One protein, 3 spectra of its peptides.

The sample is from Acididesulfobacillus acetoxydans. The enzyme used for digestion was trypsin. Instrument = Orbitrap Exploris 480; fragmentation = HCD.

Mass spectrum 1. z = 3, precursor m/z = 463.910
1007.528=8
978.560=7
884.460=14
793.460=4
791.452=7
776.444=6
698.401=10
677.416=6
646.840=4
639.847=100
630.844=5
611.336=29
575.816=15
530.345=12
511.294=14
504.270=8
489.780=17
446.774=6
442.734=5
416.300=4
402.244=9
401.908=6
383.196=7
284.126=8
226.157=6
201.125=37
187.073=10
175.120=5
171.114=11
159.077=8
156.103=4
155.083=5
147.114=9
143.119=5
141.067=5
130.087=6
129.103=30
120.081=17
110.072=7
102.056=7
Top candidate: PGEVSENFNIRK, 99%
Explained peaks:
y1 147.11
y3 416.30
y4 530.35
y5 677.42
y6 791.45
y8 1007.53
y8²⁺ 504.27
y11²⁺ 646.84
b2 155.08
b3 284.13
b4 383.20
y1-H2O 129.10
y1-NH3 130.09
immonium E 102.06
immonium F 120.08

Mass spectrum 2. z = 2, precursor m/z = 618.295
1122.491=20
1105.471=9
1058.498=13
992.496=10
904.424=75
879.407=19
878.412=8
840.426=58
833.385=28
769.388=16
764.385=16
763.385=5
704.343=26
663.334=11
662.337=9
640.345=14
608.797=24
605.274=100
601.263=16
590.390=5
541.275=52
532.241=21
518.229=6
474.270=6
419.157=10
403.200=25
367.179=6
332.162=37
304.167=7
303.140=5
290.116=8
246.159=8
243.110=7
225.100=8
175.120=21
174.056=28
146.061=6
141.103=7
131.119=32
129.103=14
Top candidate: IW(diox)AEVPM(ox)GER, 85%
Explained peaks:
y1 175.12
y2 304.17
y5 605.27
y5²⁺ 303.14
y6 704.34
y7 833.39
y8 904.42
y9 1122.49
b2 332.16
b3 403.20
b4 532.24
y5-CH4SO 541.28
y6-CH4SO 640.35
y7-CH4SO 769.39
y8-CH4SO 840.43
y9-CH4SO 1058.50
y9-NH3 1105.47
int. W(diox)A 290.12
int. W(diox)AE 419.16
int. W(diox)AEV 518.23

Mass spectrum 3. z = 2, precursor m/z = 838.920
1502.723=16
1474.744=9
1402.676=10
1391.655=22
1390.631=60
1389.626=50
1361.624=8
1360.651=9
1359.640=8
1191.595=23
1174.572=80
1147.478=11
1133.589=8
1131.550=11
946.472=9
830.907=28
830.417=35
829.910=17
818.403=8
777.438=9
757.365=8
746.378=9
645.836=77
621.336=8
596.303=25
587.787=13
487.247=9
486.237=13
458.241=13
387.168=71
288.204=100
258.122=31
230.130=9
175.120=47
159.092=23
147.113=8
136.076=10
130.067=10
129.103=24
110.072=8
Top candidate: WAEVPMGERFGELR, 99%
Explained peaks:
y1 175.12
y2 288.20
y5 621.34
y6 777.44
y10 1191.60
y10²⁺ 596.30
y11²⁺ 645.84
b2 258.12
b3 387.17
b4 486.24
b12 1389.63
b13 1502.72
y8-NH3 946.47
y10-NH3 1174.57
y10-NH3²⁺ 587.79
y12-NH3 1402.68
a2 230.13
a4 458.24
precursor-H2O²⁺ 829.91
immonium W 159.09
b12+i 1390.63

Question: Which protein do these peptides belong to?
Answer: 4Fe-4S ferredoxin-type, iron-sulphur binding domain protein (DEACI_0458, A0A8S0W6G6).

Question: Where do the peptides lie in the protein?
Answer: PGEVSENFNIRK (42-53), IWAEVPMGER (324-333), WAEVPMGERFGELR (325-338).

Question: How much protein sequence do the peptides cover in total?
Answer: Covered: 27 of 390 residues = 7%.